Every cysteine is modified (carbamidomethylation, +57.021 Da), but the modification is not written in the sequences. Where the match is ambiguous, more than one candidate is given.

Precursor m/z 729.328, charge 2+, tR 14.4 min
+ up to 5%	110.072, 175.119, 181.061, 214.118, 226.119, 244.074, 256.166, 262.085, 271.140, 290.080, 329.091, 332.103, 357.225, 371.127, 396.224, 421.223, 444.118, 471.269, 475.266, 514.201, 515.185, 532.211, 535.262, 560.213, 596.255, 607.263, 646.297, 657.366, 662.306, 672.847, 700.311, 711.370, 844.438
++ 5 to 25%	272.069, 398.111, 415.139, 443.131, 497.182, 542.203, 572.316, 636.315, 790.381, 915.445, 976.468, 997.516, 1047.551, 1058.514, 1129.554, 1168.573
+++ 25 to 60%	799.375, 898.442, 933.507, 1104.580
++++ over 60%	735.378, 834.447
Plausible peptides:
* ECGNVVYTNVM(+15.99)R - very strong, 99%
Modifications: oxidation on M11
Elemental formula: C59H96N18O21S2
Intensity explained: 76%
Bonds covered: 8 of 11
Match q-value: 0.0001
Identified fragments: {"y1": 175.119, "y3": 421.223, "y4": 535.262, "y5": 636.315, "y6": 799.375, "y7": 898.442, "y8": 997.516, "y10": 1168.573, "b2": 290.080, "b5": 560.213, "y3-CH4SO": 357.225, "y4-CH4SO": 471.269, "y5-CH4SO": 572.316, "y6-CH4SO": 735.378, "y7-CH4SO": 834.447, "y9-CH4SO": 1047.551, "y10-CH4SO": 1104.580, "b2-H2O": 272.069, "b3-H2O": 329.091, "b4-H2O": 443.131, "b4-NH3": 444.118, "b5-H2O": 542.203, "a2": 262.085, "internal-GNV": 271.140, "internal-CGN": 332.103}

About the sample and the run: The sample under study is from Chlamydomonas reinhardtii. Sample details: material: cells, membrane-enriched pellet; treatment: control (UV-B blocked); time: 16 h; medium: High Salt Medium. Proteolysis was carried out with trypsin. MS/MS acquired on Q Exactive HF.